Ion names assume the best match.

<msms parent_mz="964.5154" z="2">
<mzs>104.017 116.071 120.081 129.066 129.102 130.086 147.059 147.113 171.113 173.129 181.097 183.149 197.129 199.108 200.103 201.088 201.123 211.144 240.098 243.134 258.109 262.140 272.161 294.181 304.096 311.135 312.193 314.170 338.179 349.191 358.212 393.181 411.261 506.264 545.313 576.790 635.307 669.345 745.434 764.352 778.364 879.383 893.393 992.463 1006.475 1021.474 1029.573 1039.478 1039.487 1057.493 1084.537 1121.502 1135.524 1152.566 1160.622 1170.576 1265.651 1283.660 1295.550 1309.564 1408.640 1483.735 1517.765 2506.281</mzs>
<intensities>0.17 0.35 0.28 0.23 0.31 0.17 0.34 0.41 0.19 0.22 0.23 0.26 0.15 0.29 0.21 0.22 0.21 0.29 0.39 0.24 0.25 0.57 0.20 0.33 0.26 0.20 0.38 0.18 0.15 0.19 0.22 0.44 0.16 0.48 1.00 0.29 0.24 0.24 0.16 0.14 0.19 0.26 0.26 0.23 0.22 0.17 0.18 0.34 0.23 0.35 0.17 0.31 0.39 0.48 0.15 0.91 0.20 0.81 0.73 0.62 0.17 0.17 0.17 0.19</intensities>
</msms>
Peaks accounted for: 147.113 is y1+ +K, 349.191 is y3+ +MA, 545.313 is y5+ +PV, 745.434 is y7+ +SI, 1029.573 is y10+ +NAV, 1160.622 is y11+ +M, 1517.765 is y14+ +EEV, 199.108 is b2+ +PT, 312.193 is b3+ +I, 411.261 is b4+ +V, 669.345 is b6+ +EE, 1084.537 is b10+, 129.102 is y1-H2O+, 130.086 is y1-NH3+, 201.123 is y2-NH3+, 181.097 is b2-H2O+, 294.181 is b3-H2O+, 171.113 is a2+
Possible sequences:
#1 PTIVEEVMNAVSIPVMAK, probability 0.99
Modified residues: none
Calculated monoisotopic mass: 1927.0159 Da
Bonds covered: 11 of 17
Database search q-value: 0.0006
Measured neutral mass: 1927.016 Da
Specificity: one end was not made by the enzyme
Order not fixed by the main ion series: P1-T2, N9-A10, S12-I13, P14-V15, M16-A17

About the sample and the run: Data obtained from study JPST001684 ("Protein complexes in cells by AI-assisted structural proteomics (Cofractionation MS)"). Sample origin: Bacillus subtilis subsp. subtilis str. 168. Recorded for this sample: strain: 168. The sample was digested using trypsin. The instrument in this experiment was Q Exactive.